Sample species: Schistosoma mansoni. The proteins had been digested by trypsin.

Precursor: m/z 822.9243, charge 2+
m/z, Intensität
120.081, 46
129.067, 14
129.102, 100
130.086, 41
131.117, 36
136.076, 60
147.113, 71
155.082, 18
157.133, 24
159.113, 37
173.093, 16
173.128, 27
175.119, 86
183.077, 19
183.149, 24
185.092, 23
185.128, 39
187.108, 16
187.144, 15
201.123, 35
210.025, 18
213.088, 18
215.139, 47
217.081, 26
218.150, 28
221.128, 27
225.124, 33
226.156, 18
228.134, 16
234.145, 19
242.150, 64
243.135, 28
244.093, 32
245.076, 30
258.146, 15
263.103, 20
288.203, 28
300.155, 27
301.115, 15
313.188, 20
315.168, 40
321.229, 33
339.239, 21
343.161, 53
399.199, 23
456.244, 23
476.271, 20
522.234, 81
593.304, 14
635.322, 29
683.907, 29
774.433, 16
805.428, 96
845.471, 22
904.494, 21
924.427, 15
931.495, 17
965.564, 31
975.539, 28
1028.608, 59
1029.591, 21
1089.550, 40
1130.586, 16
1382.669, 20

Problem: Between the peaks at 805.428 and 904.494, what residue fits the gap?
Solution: The gap equals 99.066 and corresponds to valine (V), which has a residue mass of 99.068.

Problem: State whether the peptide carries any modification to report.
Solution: Affirmative: carbamidomethylation on C12.

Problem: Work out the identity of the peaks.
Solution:
129.102 → y1-H2O
130.086 → y1-NH3
147.113 → y1
225.124 → b2-NH3
228.134 → int AVG
234.145 → y2
242.150 → b2
301.115 → int NDA
313.188 → b3
343.161 → int DAVG
522.234 → y4
635.322 → y5
805.428 → y7
904.494 → y8
975.539 → y9

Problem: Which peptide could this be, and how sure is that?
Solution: LQAQNDAVGLIC[Carbamidomethyl]QSK - firm, 99%

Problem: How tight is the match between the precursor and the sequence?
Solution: Referenced to the computed m/z of 822.9223, the error is +2.4 ppm.

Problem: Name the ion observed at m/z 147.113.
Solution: Identity of m/z 147.113: y1 - the last residue (K), charge 1+.

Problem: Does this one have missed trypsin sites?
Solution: Zero.